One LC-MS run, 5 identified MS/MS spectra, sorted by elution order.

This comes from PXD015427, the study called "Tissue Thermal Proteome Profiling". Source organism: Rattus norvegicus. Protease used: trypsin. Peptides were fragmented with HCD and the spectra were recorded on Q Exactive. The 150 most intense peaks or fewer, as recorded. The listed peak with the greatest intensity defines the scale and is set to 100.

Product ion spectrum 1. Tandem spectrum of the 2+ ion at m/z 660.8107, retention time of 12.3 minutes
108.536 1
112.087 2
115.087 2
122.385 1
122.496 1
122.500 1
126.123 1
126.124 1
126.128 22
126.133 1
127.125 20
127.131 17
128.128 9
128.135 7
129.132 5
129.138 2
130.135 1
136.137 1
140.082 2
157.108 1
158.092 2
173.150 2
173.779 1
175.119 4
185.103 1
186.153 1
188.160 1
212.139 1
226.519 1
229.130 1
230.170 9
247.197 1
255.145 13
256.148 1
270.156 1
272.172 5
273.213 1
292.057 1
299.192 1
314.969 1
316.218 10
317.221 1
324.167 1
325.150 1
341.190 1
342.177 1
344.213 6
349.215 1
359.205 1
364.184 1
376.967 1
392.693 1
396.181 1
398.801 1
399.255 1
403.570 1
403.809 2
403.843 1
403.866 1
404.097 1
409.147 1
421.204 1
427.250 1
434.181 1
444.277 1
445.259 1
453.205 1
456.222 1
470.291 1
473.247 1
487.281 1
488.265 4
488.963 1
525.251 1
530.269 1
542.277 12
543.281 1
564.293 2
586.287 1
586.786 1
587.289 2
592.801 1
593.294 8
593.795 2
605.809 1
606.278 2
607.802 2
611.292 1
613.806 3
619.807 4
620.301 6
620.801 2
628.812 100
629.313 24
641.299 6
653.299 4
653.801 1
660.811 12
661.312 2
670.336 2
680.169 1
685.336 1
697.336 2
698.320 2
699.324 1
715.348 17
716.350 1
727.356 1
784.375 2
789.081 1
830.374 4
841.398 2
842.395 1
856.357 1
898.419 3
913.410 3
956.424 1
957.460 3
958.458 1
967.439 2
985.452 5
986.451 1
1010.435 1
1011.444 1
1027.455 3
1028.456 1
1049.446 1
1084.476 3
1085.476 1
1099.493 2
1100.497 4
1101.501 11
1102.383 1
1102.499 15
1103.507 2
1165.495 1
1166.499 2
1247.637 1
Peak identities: y1 +R (175.119); y2 +P (272.172); y3 +S (359.205); y5 +GG (473.247); y6 +G (530.269); y7 +G (587.289); y8 +Q (715.348); y9 +D (830.374); b1 +(+229.16)-N (344.213); b3 +M(+15.99)D (606.278); b9 (1049.446); y1-H2O (157.108); y1-NH3 (158.092); y2-NH3 (255.145); y3-H2O (341.190); y3-NH3 (342.177); y5-NH3 (456.222); y8-H2O (697.336); y8-NH3 (698.320); y10-CH4SO (913.410); b2-CH4SO (427.250); b3-CH4SO (542.277); b4-CH4SO (670.336); b5-CH4SO (727.356); b6-CH4SO (784.375); b7-CH4SO (841.398); b8-CH4SO (898.419); b9-CH4SO (985.452); a1 (316.218); precursor-CH4SO++ (628.812); precursor++ (660.811); immonium R-NH3 (112.087); intact tag (230.170); tag reporter (126.123); tag reporter (126.124); tag reporter (126.128); tag reporter (126.133); tag reporter (127.125); tag reporter (127.131); tag reporter (128.128); tag reporter (128.135); tag reporter (129.132); tag reporter (129.138); tag reporter (130.135); y2-NH3 iso1 (256.148); a1 iso1 (317.221); b3-CH4SO iso1 (543.281); precursor-CH4SO++ iso1 (629.313); precursor++ iso1 (661.312); y8-NH3 iso1 (699.324); y8 iso1 (716.350); b7-CH4SO iso1 (842.395); b9-CH4SO iso1 (986.451)
Candidate: (+229.16)-NM(+15.99)DQGGGGSPR
ID confidence: almost certain, 99%
Other contenders: none
Mods: a TMT 6/10/11-plex tag on the N-terminus and oxidation on M2 | Chemical formula: C48[13C]4H86N17[15N]O20S | Precursor neutral mass: 1319.607 Da | Order not fixed by the main ion series: none

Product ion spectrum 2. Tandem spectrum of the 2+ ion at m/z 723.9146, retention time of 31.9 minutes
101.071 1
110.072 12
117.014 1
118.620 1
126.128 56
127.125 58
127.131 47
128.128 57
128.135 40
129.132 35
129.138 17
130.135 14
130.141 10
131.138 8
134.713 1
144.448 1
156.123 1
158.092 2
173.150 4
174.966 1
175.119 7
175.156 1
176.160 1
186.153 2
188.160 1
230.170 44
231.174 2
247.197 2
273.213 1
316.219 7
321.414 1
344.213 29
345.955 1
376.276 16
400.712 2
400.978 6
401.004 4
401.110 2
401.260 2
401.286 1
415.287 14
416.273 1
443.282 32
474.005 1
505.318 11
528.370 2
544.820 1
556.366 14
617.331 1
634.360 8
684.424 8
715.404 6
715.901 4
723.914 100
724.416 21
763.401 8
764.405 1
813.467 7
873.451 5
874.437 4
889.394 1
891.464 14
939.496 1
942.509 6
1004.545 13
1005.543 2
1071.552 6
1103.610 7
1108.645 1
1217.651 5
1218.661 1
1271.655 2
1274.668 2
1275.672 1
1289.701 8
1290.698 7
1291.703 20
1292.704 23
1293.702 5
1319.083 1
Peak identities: y1 +K(+229.16) (376.276); y2 +E (505.318); y3 +E (634.360); y4 +E (763.401); y5 +Q (891.464); y6 +I (1004.545); y7 +V (1103.610); b1 +(+229.16)-N (344.213); b2 +V (443.282); b3 +I (556.366); b4 +Q (684.424); b5 +E (813.467); b6 +E (942.509); b7 +E (1071.552); y3-NH3 (617.331); y5-H2O (873.451); y5-NH3 (874.437); a1 (316.219); a2 (415.287); a3 (528.370); precursor-NH3++ (715.404); precursor++ (723.914); immonium Q (101.071); intact tag (230.170); tag reporter (126.128); tag reporter (127.125); tag reporter (127.131); tag reporter (128.128); tag reporter (128.135); tag reporter (129.132); tag reporter (129.138); tag reporter (130.135); tag reporter (130.141); tag reporter (131.138); intact tag iso1 (231.174); precursor-NH3++ iso1 (715.901); precursor++ iso1 (724.416); y4 iso1 (764.405); y6 iso1 (1005.543)
Candidate: (+229.16)-NVIQEEEK(+229.16)
ID confidence: almost certain, 99%
Other contenders: none
Mods: a TMT 6/10/11-plex tag on the N-terminus and a TMT 6/10/11-plex tag on K8 | Chemical formula: C57[13C]8H109N13[15N]2O21 | Precursor neutral mass: 1445.815 Da | Order not fixed by the main ion series: none

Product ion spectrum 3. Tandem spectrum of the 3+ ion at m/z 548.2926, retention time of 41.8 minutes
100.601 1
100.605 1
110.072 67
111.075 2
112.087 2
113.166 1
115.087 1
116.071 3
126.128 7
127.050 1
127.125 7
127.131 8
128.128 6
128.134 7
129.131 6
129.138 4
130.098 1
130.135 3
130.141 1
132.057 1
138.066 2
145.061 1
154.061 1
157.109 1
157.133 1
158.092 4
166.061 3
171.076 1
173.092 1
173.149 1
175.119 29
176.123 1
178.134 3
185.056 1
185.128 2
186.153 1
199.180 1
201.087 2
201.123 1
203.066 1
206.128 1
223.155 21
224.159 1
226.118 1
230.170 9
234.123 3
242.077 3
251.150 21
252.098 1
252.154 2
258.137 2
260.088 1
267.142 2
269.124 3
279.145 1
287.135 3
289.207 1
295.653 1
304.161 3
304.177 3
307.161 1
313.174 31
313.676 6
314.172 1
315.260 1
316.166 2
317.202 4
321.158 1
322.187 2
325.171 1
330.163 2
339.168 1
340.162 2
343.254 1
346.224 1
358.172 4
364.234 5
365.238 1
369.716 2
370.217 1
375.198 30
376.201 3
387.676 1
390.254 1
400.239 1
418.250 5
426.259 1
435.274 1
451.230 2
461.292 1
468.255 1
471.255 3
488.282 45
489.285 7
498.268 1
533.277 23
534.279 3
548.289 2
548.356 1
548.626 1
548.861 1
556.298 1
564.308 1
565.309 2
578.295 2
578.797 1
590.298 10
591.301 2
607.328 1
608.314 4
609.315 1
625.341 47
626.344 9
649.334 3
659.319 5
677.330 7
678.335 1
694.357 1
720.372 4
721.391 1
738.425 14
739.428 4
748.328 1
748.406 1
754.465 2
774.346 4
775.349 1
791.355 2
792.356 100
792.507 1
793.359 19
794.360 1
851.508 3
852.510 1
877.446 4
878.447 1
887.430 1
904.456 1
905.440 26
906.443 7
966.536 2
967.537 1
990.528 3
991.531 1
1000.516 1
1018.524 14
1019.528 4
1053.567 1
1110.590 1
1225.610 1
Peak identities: y1 +R (175.119); y2 +E (304.161); y3 +A (375.198); y4 +I (488.282); y5 +H (625.341); y5++ (313.174); y6 +L (738.425); y6++ (369.716); y7 +L (851.508); y7++ (426.259); y8 +D (966.536); y9 +S (1053.567); y10 +G (1110.590); y11 +D (1225.610); b1 +(+229.16)-S (317.202); b2 +T (418.250); b3 +D (533.277); b4 +G (590.298); b5 +S (677.330); b6 +D (792.356); b7 +L (905.440); b8 +L (1018.524); b9++ +H (578.295); y1-H2O (157.109); y1-NH3 (158.092); y2-NH3 (287.135); y3-NH3 (358.172); y4-NH3 (471.255); y5-H2O (607.328); y5-NH3 (608.314); b2-H2O (400.239); b5-H2O (659.319); b6-H2O (774.346); b7-H2O (887.430); b8-H2O (1000.516); a1 (289.207); a2 (390.254); a5 (649.334); a7 (877.446); a8 (990.528); precursor+++ (548.289); GS-H2O internal (127.050); GS internal (145.061); IA-CO internal (157.133); AE-CO internal (173.092); SD-H2O internal (185.056); IA internal (185.128); AE internal (201.087); SD internal (203.066); LH-CO internal (223.155); DGS-H2O internal (242.077); LH internal (251.150); DGS internal (260.088); IAE internal (314.172); HIA internal (322.187); LLH internal (364.234); LHIA internal (435.274); HIAE internal (451.230); immonium H (110.072); immonium R-NH3 (112.087); intact tag (230.170); tag reporter (126.128); tag reporter (127.125); tag reporter (127.131); tag reporter (128.128); tag reporter (128.134); tag reporter (129.131); tag reporter (129.138); tag reporter (130.135); tag reporter (130.141); immonium H iso1 (111.075); y1 iso1 (176.123); LH-CO internal iso1 (224.159); LH internal iso1 (252.154); y5++ iso1 (313.676); LLH internal iso1 (365.238); y6++ iso1 (370.217); y3 iso1 (376.201); y4 iso1 (489.285); b3 iso1 (534.279); precursor+++ iso1 (548.626); b9++ iso1 (578.797); b4 iso1 (591.301); y5-NH3 iso1 (609.315); y5 iso1 (626.344); b5 iso1 (678.335); y6 iso1 (739.428); b6-H2O iso1 (775.349); b6 iso1 (793.359); b6 iso2 (794.360); y7 iso1 (852.510); a7 iso1 (878.447); b7 iso1 (906.443); y8 iso1 (967.537); a8 iso1 (991.531); b8 iso1 (1019.528)
Candidate: (+229.16)-STDGSDLLHIAER
ID confidence: almost certain, 99%
Other contenders: none
Mods: a TMT 6/10/11-plex tag on the N-terminus | Chemical formula: C66[13C]4H116N19[15N]O25 | Precursor neutral mass: 1641.856 Da | Order not fixed by the main ion series: none

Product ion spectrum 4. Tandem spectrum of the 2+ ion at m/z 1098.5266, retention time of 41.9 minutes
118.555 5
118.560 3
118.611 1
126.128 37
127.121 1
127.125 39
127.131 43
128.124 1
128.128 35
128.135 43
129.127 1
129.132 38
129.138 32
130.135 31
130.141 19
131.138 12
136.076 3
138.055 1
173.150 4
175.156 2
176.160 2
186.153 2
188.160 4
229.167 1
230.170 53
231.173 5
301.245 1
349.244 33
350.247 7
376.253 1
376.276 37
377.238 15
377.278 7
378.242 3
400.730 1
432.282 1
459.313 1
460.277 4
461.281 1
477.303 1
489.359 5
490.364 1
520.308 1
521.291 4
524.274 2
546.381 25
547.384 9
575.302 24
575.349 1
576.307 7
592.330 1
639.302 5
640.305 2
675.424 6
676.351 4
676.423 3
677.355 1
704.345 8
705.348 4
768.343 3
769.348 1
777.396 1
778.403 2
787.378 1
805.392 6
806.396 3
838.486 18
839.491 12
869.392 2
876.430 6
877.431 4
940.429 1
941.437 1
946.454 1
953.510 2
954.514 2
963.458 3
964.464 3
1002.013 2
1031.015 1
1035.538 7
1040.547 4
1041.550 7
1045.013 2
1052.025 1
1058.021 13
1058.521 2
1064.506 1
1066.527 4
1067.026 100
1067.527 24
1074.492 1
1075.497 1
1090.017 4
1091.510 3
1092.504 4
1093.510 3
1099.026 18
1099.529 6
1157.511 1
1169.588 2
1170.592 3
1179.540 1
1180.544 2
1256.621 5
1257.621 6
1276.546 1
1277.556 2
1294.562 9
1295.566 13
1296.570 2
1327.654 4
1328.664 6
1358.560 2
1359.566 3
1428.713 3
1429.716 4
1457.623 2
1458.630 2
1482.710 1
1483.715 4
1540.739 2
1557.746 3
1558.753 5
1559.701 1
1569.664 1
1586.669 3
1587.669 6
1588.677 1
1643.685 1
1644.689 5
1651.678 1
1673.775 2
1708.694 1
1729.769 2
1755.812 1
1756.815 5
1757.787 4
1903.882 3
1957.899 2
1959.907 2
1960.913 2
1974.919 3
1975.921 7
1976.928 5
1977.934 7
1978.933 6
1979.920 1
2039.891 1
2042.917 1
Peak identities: y1 +K(+229.16) (376.276); y2 +I (489.359); y3 +G (546.381); y4 +E (675.424); y5 +Y (838.486); y6 +D (953.510); y7 +S (1040.547); y8 +E (1169.588); y9 +S (1256.621); y10 +A (1327.654); y11 +T (1428.713); y12 +E (1557.746); b1 +(+229.16)-F (377.238); b2 +M(+15.99) (524.274); b3 +D (639.302); b4 +E (768.343); b5 +T (869.392); b6 +A (940.429); b10 (1358.560); y14-CH4SO (1755.812); b2-CH4SO (460.277); b3-CH4SO (575.302); b4-CH4SO (704.345); b5-CH4SO (805.392); b6-CH4SO (876.430); b7-CH4SO (963.458); b8-CH4SO (1092.504); b9-CH4SO (1179.540); b10-CH4SO (1294.562); b11-CH4SO (1457.623); b12-CH4SO (1586.669); b13-CH4SO (1643.685); a1 (349.244); precursor-CH4SO++ (1066.527); precursor-NH3++ (1090.017); immonium Y (136.076); intact tag (230.170); tag reporter (126.128); tag reporter (127.121); tag reporter (127.125); tag reporter (127.131); tag reporter (128.124); tag reporter (128.128); tag reporter (128.135); tag reporter (129.127); tag reporter (129.132); tag reporter (129.138); tag reporter (130.135); tag reporter (130.141); tag reporter (131.138); intact tag iso1 (231.173); a1 iso1 (350.247); y1 iso1 (377.278); b1 iso1 (378.242); b2-CH4SO iso1 (461.281); y2 iso1 (490.364); y3 iso1 (547.384); b3-CH4SO iso1 (576.307); b3 iso1 (640.305); y4 iso1 (676.423); b4-CH4SO iso1 (705.348); b4 iso1 (769.348); b5-CH4SO iso1 (806.396); y5 iso1 (839.491); b6-CH4SO iso1 (877.431); b6 iso1 (941.437); b7-CH4SO iso1 (964.464); b8-CH4SO iso1 (1093.510); y9 iso1 (1257.621); b10-CH4SO iso1 (1295.566); b10-CH4SO iso2 (1296.570); y10 iso1 (1328.664); b10 iso1 (1359.566); y11 iso1 (1429.716); b11-CH4SO iso1 (1458.630)
Candidate: (+229.16)-FM(+15.99)DETASESDYEGIK(+229.16)
ID confidence: almost certain, 99%
Other contenders: none
Mods: a TMT 6/10/11-plex tag on the N-terminus, oxidation on M2 and a TMT 6/10/11-plex tag on K15 | Chemical formula: C89[13C]8H148N18[15N]2O35S | Precursor neutral mass: 2195.039 Da | Order not fixed by the main ion series: none

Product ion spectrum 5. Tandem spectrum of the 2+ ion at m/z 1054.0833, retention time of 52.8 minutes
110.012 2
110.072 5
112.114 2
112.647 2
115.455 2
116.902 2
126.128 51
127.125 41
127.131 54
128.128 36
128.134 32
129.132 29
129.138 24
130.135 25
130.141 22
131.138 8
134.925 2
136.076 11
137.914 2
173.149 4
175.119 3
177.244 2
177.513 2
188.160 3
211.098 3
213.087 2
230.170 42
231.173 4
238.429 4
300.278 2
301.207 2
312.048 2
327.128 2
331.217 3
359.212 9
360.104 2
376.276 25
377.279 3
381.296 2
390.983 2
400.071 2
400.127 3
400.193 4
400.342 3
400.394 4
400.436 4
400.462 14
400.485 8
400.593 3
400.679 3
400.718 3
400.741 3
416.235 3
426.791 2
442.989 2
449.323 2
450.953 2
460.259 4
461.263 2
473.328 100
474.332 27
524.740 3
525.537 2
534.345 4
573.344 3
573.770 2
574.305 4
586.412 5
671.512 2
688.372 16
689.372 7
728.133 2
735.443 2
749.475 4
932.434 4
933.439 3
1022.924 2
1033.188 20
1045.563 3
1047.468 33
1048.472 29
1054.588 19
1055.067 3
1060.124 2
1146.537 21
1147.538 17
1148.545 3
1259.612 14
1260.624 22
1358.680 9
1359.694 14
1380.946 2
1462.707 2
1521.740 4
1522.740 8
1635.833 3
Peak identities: y1 +K(+229.16) (376.276); y2 +P (473.328); y3 +I (586.412); y4 +Y (749.475); b1 +(+229.16)-E (359.212); b2 +T (460.259); b3 +L (573.344); b4 +D (688.372); b6 +ED (932.434); b7 +D (1047.468); b8 +V (1146.537); b9 +L (1259.612); b10 +V (1358.680); b11 +Y (1521.740); a1 (331.217); precursor-NH3++ (1045.563); DED internal (360.104); immonium Y (136.076); intact tag (230.170); tag reporter (126.128); tag reporter (127.125); tag reporter (127.131); tag reporter (128.128); tag reporter (128.134); tag reporter (129.132); tag reporter (129.138); tag reporter (130.135); tag reporter (130.141); tag reporter (131.138); intact tag iso1 (231.173); y1 iso1 (377.279); b2 iso1 (461.263); y2 iso1 (474.332); b4 iso1 (689.372); b6 iso1 (933.439); b7 iso1 (1048.472); b8 iso1 (1147.538); b8 iso2 (1148.545); b10 iso1 (1359.694)
Candidate: (+229.16)-ETLDEDDVLVYIPK(+229.16)
ID confidence: almost certain, 99%
Other contenders: none
Mods: a TMT 6/10/11-plex tag on the N-terminus and a TMT 6/10/11-plex tag on K14 | Chemical formula: C90[13C]8H157N17[15N]2O31 | Precursor neutral mass: 2106.152 Da | Order not fixed by the main ion series: E5-D6